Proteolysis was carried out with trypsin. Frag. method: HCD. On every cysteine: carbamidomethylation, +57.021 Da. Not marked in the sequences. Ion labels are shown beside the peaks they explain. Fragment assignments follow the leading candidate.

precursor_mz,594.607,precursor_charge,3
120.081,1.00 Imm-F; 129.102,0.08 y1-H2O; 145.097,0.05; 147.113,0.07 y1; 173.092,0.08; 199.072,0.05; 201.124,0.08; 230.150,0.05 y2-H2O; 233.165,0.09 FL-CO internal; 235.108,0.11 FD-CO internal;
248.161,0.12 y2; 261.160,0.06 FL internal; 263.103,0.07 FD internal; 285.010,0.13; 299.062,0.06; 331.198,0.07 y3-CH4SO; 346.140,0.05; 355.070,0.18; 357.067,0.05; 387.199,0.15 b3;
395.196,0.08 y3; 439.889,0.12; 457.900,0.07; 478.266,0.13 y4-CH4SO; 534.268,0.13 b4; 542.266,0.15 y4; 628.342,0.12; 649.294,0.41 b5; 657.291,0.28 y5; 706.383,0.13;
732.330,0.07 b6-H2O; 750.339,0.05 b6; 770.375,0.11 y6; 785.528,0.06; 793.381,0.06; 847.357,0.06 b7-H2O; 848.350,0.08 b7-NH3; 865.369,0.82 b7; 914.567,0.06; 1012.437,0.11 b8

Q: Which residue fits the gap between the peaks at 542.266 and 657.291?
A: The distance between the peaks is 115.025, which fits the residue mass of aspartate (D), 115.027.

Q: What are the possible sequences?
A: RTEFDTDFLDFM[Oxidation]TK
Probability: 99%

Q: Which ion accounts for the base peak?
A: The peak at m/z 120.081 is assigned to Imm-F, which represents the immonium ion of phenylalanine.

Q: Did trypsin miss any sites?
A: Cleavage did not occur after R1; the total is 1.

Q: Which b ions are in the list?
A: b3, b4, b5, b6, b7 and b8.